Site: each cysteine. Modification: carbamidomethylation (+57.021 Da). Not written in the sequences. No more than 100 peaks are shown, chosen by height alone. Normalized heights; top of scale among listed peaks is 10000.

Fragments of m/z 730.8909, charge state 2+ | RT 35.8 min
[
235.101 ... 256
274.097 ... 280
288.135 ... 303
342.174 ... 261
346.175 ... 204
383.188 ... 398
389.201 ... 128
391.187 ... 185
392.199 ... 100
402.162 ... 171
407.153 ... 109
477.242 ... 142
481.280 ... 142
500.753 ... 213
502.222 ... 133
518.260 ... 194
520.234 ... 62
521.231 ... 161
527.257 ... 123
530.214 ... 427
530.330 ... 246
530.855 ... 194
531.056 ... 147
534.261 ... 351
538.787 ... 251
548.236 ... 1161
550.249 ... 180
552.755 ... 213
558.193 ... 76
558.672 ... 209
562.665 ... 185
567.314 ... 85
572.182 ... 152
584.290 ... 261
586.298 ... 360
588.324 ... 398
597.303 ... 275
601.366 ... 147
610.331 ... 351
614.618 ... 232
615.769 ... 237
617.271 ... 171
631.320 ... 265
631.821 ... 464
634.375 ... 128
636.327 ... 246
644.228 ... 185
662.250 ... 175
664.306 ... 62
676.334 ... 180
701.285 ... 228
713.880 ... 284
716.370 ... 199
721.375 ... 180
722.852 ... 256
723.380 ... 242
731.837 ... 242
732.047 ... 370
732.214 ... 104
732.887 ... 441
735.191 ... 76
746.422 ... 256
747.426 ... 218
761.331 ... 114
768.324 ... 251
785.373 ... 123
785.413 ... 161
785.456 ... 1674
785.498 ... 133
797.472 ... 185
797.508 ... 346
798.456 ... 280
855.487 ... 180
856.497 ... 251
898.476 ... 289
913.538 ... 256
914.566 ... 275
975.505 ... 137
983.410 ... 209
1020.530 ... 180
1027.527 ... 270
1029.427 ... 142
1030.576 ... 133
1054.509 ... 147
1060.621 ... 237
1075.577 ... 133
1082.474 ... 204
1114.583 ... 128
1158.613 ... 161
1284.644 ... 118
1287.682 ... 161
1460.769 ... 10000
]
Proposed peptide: LGDDFKPSALLER
ID confidence: 0.99
Runners-up: n/a
PTMs: none
Error: +0.1 ppm
Matched intensity: 47%
Bonds covered: 6 of 12
From protein: Multifunctional fatty acid oxidation complex subunit alpha FadJ (fadJ, A0A0H3CEI3)
Location: 673-685
Species: Caulobacter vibrioides
Observed mass: 1459.767 Da
Specificity: one end was not made by the enzyme
Annotation:
1460.769	precursor
785.456	y7
548.236	b5
588.324	y10²⁺
1027.527	b10-NH3
913.538	y8
530.330	y4
1060.621	y9
676.334	b6
1158.613	y10-NH3
601.366	y5

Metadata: Species sampled: Caulobacter vibrioides NA1000. Proteolysis: trypsin. The experiment used timsTOF Pro as its mass spectrometer.